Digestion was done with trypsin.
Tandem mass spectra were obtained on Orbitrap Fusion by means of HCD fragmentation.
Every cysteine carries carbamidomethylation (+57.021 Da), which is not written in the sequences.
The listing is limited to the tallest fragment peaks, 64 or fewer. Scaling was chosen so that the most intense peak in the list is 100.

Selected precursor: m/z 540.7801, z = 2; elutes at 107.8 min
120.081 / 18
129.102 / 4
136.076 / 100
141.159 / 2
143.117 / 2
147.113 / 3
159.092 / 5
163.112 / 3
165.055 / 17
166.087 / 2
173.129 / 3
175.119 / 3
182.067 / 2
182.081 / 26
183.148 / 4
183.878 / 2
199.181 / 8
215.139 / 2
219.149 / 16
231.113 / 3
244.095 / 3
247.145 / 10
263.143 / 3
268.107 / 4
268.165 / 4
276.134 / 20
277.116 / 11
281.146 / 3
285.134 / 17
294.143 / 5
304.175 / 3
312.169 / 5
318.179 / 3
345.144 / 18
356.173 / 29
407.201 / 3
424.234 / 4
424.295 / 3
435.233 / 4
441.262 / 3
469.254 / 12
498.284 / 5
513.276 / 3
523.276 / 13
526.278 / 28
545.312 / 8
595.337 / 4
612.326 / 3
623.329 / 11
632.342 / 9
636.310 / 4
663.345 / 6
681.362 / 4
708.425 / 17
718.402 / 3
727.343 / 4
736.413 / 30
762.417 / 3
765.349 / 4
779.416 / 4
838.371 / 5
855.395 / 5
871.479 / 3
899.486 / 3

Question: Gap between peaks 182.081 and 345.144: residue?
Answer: Difference 163.063, in line with tyrosine (Y) (residue mass 163.063).

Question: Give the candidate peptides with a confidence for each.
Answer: FHALGPIYY - secure, 99%

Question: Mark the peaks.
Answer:
182.08: y(1)
345.14: y(2)
285.13: b(2)
356.17: b(3)
469.25: b(4)
526.28: b(5)
623.33: b(6)
312.17: b(6)++
736.41: b(7)
718.40: b(7)-H2O
441.26: a(4)
498.28: a(5)
595.34: a(6)
268.17: int(LGP)
120.08: imm(F)
136.08: imm(Y)

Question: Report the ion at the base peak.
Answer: You are looking at imm(Y) at m/z 136.076, which corresponds to the immonium ion of tyrosine.

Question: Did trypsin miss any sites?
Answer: No site was missed.

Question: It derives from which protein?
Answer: Ras-related protein Rab-21 (RAB21, Q9UL25), residues 81 to 89.